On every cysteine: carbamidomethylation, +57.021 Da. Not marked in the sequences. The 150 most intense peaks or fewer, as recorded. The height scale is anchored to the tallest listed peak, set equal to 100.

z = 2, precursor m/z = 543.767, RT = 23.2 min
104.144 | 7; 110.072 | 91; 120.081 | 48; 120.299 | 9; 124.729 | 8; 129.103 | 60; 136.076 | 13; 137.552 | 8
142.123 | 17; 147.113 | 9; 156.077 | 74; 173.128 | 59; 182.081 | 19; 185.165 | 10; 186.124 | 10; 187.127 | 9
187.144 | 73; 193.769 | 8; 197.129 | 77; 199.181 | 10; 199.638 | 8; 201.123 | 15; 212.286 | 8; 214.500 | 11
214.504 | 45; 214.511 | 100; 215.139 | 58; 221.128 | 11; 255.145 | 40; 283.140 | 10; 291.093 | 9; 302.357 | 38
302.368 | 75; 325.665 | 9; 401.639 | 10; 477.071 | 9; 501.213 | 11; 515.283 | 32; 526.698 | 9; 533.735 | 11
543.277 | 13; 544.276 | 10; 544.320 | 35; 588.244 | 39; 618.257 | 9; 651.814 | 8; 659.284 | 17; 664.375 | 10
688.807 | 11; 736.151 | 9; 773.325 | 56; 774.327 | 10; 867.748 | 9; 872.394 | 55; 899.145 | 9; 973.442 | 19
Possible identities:
  ITVNASMDVH: very strong
Modified residues: none; Formula: C45H75N13O16S; Monoisotopic mass: 1085.5175 Da; Cleavages seen: 8 of 9; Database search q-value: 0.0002; Measured neutral mass: 1085.519 Da; Specificity: one end was not made by the enzyme; Residues whose order the peaks leave open: M7-D8
Fragment assignments: 110.072 [immonium H]; 156.077 [y1]; 173.128 [internal TV-CO]; 187.144 [a2]; 197.129 [b2-H2O]; 201.123 [internal TV]; 215.139 [b2]; 255.145 [y2]; 501.213 [y4]; 588.244 [y5]; 659.284 [y6]; 773.325 [y7]; 774.327 [y7 iso1]; 872.394 [y8]; 973.442 [y9]

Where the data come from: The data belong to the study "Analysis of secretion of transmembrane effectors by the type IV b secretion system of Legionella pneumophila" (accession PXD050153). Organism(s): Legionella pneumophila. Protease: trypsin. Data were collected with HCD fragmentation on Q Exactive.